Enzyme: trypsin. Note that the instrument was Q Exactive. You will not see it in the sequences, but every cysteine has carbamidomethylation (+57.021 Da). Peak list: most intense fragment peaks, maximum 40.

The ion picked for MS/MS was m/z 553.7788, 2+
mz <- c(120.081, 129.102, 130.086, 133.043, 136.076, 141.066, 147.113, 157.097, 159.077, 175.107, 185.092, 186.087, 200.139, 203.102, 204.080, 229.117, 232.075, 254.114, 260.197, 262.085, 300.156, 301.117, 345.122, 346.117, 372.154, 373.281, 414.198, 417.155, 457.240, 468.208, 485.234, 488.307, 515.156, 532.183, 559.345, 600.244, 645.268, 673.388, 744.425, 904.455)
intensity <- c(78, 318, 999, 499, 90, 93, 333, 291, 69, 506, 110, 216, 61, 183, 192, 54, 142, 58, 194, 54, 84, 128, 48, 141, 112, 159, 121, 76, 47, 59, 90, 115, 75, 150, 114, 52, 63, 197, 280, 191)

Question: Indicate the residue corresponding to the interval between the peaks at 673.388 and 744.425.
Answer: Difference 71.037, in line with alanine (A) (residue mass 71.037).

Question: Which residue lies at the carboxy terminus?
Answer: Lysine (K).

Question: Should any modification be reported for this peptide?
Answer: No, there is none to report.

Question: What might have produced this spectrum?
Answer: TTCANADLLK (0.99)

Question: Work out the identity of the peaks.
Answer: 147.113 -> y1 | 260.197 -> y2 | 373.281 -> y3 | 488.307 -> y4 | 559.345 -> y5 | 673.388 -> y6 | 744.425 -> y7 | 904.455 -> y8 | 203.102 -> b2 | 129.102 -> y1-18 | 130.086 -> y1-17 | 185.092 -> b2-18 | 345.122 -> b3-18 | 175.107 -> a2 | 186.087 -> internal AN | 204.080 -> internal CA-28 | 229.117 -> internal DL | 232.075 -> internal CA | 262.085 -> internal TC | 300.156 -> internal ADL | 346.117 -> internal CAN | 372.154 -> internal ANAD | 414.198 -> internal NADL | 417.155 -> internal CANA | 133.043 -> imm C(cam)

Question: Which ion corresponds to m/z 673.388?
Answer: It is y6 at m/z 673.388: the last 6 residues (NADLLK), charge 1+.

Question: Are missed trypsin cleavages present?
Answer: Missed cleavages: none.

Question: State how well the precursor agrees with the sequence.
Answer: The m/z calculates to 553.7792, so the error is -0.6 ppm.